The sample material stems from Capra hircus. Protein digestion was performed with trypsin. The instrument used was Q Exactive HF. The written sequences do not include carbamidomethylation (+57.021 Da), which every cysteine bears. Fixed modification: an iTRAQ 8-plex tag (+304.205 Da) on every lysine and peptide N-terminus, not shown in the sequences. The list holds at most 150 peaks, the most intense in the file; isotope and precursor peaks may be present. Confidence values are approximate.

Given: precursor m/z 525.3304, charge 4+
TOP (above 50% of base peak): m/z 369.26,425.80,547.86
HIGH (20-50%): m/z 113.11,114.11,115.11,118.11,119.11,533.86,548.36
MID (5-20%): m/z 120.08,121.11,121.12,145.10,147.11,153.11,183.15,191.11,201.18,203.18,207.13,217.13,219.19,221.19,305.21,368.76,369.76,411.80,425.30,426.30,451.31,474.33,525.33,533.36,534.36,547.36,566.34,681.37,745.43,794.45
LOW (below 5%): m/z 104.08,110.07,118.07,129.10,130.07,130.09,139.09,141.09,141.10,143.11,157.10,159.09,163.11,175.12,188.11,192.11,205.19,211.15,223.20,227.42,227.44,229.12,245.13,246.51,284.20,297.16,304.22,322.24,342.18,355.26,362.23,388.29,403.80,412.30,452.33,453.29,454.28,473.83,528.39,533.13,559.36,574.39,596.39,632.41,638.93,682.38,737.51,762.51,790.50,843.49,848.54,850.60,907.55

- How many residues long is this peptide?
  10 residues in total.

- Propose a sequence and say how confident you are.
  KLPFPIIDDK
Estimated confidence: firm, 99%
Alternative assignments: none

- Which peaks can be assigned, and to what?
  451.31 is y1, 566.34 is y2, 681.37 is y3, 794.45 is y4, 907.55 is y5, 737.51 is b1, 369.26 is b1²⁺, 850.60 is b2, 425.80 is b2²⁺, 474.33 is b3²⁺, 547.86 is b4²⁺, 596.39 is b5²⁺, 525.33 is precursor⁴⁺, 217.13 is internal-PF-CO, 229.12 is internal-ID, 245.13 is internal-PF, 342.18 is internal-PFP, 305.21 is tag ion, 113.11 is reporter, 114.11 is reporter, 115.11 is reporter, 118.11 is reporter, 119.11 is reporter, 121.11 is reporter, 121.12 is reporter, 369.76 is b1²⁺ iso1, 426.30 is b2²⁺ iso1, 548.36 is b4²⁺ iso1, 682.38 is y3 iso1

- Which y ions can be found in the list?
  y1, y2, y3, y4 and y5.

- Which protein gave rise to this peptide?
  Thioredoxin domain-containing protein (A0A8C2R650), residues 222 to 231; number of other genes with the same peptide: 4.

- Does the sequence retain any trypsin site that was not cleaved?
  1 missed: after K1.